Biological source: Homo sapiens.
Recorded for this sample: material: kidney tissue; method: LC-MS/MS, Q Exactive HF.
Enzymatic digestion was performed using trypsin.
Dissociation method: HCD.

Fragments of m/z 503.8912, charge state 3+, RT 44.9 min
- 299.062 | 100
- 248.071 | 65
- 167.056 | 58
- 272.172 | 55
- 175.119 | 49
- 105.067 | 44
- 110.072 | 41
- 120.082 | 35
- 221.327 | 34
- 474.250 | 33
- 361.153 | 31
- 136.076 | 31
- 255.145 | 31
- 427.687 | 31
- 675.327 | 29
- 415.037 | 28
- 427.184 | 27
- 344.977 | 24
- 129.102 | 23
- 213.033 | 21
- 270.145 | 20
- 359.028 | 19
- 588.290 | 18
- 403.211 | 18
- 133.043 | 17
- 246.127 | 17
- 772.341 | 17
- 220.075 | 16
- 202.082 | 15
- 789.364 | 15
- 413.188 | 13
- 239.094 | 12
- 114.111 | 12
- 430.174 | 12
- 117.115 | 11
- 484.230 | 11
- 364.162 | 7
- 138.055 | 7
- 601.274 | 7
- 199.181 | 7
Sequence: SC(cam)ISC(cam)LNSNAMPR, confident, 99%
PTMs: carbamidomethylation on C2 and carbamidomethylation on C5 | Precursor error: -1.1 ppm | Matched intensity: 38% | From protein: Peptidyl-tRNA hydrolase (PTRH1, Q86Y79) | Residues: 146-158 | Organism: Homo sapiens | Observed mass: 1508.652 Da | Order taken from the database: S1-C2, S4-L6
Annotation: y1 175.12 | y2 272.17 | y3 403.21 | y4 474.25 | y5 588.29 | y6 675.33 | y7 789.36 | b2 248.07 | b3 361.15 | y2-NH3 255.15 | y7-NH3 772.34 | b4-H2O 430.17 | a2 220.08 | immonium C(cam) 133.04